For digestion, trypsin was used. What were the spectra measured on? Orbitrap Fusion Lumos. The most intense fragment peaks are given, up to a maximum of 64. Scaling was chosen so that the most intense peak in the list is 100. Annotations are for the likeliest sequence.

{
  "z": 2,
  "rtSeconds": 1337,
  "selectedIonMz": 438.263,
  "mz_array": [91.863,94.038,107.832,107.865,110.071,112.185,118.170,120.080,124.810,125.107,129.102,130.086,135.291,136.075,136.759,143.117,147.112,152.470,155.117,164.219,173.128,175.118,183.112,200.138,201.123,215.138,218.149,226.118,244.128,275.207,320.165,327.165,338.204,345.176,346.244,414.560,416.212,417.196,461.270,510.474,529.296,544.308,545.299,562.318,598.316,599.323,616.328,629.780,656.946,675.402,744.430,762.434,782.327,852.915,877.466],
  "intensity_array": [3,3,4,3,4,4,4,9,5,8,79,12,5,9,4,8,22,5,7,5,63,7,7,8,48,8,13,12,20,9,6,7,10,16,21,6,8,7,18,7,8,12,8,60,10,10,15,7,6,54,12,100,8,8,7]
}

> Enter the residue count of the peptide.
Peptide length = 8 residues.

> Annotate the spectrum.
147.11 y1 +K
218.15 y2 +A
346.24 y3 +K
461.27 y4 +D
562.32 y5 +T
675.40 y6 +L
338.20 y6 2+
762.43 y7 +S
201.12 b2 +LS
129.10 y1-H2O
130.09 y1-NH3
200.14 y2-H2O
544.31 y5-H2O
744.43 y7-H2O
183.11 b2-H2O
173.13 a2
215.14 internal-LT
244.13 internal-DK
327.17 internal-TDK-H2O
345.18 internal-TDK
416.21 internal-TDKA
417.20 internal-SLTD

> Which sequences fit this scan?
LSLTDKAK
Estimated probability: 99%

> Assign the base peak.
Ion y7 is the peak at m/z 762.434: the last 7 residues (SLTDKAK), charge 1+.

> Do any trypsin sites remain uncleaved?
The number of missed sites is 1: after K6.

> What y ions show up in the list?
y1, y2, y3, y4, y5, y6 and y7.